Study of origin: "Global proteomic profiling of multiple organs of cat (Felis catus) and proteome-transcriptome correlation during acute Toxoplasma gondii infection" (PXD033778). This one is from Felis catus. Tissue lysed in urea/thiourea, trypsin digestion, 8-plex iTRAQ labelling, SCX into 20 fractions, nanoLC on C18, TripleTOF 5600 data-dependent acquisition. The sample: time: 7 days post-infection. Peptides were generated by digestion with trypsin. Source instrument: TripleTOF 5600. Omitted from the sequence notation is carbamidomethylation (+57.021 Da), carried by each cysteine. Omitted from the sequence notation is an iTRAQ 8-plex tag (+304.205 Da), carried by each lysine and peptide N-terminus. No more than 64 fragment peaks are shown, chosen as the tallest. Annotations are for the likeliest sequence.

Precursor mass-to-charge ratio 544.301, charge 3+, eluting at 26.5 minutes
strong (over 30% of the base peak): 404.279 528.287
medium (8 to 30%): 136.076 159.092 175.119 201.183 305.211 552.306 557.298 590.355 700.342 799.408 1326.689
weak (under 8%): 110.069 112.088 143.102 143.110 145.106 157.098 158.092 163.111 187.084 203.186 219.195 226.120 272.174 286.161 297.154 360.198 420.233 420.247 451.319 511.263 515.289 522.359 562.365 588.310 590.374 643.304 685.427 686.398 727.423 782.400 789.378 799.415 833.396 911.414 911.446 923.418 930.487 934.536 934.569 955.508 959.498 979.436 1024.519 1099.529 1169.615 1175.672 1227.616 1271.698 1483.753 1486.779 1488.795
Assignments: [(175.12, "y1 +R"), (360.20, "y3 +QG"), (528.29, "y5 +PA"), (799.42, "y7 +RD"), (1227.62, "y10 +WIE"), (404.28, "b1 +V"), (590.36, "b2 +W"), (552.31, "b6++"), (1271.70, "b8 +PA"), (158.09, "y1-NH3"), (511.26, "y5-NH3"), (1024.52, "y9-NH3"), (685.43, "b3-H2O"), (562.37, "a2"), (297.15, "int PAQ"), (112.09, "imm R-NH3"), (159.09, "imm W"), (305.21, "tag ion")]
Matches:
1. VWIERDPAQGR (confident)
Chemical formula: C65[13C]7H115N22[15N]O20
Share of listed intensity explained: 51%
Protein: Complement C1q subcomponent subunit A (C1QA, A0ABI8A7P4)
Location: 249-259
Taxon: Felis catus
Precursor neutral mass: 1629.881 Da
Stretches of unproven order: I3-E4, R5-D6, P7-A8, Q9-G10